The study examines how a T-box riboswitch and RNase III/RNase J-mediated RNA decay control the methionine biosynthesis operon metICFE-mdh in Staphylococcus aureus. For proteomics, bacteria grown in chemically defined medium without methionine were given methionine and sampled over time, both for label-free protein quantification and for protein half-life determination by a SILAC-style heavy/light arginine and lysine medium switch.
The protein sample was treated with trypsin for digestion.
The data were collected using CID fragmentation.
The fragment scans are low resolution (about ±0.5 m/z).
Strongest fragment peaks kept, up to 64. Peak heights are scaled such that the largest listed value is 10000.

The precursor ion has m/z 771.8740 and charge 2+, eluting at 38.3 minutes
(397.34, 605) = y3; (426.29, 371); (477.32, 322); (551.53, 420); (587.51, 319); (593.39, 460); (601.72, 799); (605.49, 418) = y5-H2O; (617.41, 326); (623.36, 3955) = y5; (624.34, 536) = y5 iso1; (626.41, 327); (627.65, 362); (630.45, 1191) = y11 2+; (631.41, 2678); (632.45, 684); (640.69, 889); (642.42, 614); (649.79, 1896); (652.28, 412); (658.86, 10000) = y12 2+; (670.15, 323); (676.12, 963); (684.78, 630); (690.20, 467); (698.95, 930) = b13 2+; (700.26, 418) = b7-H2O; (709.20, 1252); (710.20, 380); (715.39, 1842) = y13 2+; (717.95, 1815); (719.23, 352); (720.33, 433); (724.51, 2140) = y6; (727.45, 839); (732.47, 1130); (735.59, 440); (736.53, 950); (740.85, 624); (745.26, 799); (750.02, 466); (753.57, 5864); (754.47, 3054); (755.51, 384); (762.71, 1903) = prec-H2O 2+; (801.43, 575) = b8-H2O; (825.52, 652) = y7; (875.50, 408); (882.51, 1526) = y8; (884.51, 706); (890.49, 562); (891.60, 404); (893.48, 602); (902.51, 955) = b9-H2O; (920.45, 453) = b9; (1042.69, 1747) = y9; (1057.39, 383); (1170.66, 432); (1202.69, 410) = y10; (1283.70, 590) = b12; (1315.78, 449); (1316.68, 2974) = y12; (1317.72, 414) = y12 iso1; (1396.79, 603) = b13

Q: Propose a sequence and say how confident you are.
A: LIGGC(cam)C(cam)GTTPEHIK
Certainty: 0.99

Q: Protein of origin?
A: 5-methyltetrahydrofolate-homocysteine methyltransferase (metH, A0A0H3KAS5), residues 263 to 276.